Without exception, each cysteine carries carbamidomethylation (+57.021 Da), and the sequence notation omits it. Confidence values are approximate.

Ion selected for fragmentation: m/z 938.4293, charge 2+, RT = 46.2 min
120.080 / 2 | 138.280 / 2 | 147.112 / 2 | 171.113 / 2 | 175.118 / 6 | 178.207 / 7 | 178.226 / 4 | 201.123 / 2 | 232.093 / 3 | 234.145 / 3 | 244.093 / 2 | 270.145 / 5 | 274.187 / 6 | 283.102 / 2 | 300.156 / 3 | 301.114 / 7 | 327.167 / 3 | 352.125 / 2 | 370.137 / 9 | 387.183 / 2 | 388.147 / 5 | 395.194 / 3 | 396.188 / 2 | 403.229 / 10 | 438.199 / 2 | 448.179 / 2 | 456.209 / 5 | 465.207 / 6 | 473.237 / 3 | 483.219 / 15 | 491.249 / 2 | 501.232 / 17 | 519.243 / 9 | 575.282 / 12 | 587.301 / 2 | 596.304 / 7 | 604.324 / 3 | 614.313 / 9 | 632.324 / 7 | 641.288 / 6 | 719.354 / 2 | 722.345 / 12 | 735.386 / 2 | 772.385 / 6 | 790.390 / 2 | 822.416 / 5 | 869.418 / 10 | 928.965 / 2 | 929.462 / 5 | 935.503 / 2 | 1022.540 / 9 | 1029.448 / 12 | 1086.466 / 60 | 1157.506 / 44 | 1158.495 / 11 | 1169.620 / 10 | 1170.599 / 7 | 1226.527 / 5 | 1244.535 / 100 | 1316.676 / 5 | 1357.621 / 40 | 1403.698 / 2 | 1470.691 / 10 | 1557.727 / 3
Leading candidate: GSSSSLLSAGCFFGDEVR (99%)
PTMs: only the fixed ones | Chemical formula: C79H122N22O29S | Calculated mass: 1874.8469 Da | Error: -1.5 ppm | Matched intensity: 73% | Backbone bonds with an ion: 14 of 17 | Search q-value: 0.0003 | Termini: one end was not made by the enzyme | Stretches of unproven order: G1-S3, G14-D15
Peak identities:
  120.080 F immonium
  175.118 y1
  201.123 internal SL
  232.093 b3
  274.187 y2
  301.114 b4-18
  388.147 b5-18
  403.229 y3
  491.249 a6
  501.232 b6-18
  519.243 b6
  575.282 y5
  604.324 a7
  614.313 b7-18
  632.324 b7
  719.354 b8
  722.345 y6
  772.385 b9-18
  790.390 b9
  869.418 y7
  1029.448 y8
  1086.466 y9
  1157.506 y10
  1158.495 y10 M+1
  1226.527 y11-18
  1244.535 y11
  1357.621 y12
  1470.691 y13
  1557.727 y14

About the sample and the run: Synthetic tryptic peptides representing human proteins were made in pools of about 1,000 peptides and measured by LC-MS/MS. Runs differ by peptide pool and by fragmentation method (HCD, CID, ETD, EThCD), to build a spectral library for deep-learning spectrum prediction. Sample details: run type: standard; material: synthetic tryptic peptide pool. Instrument = Orbitrap Fusion ETD; fragmentation = HCD. The peptides are synthetic standards.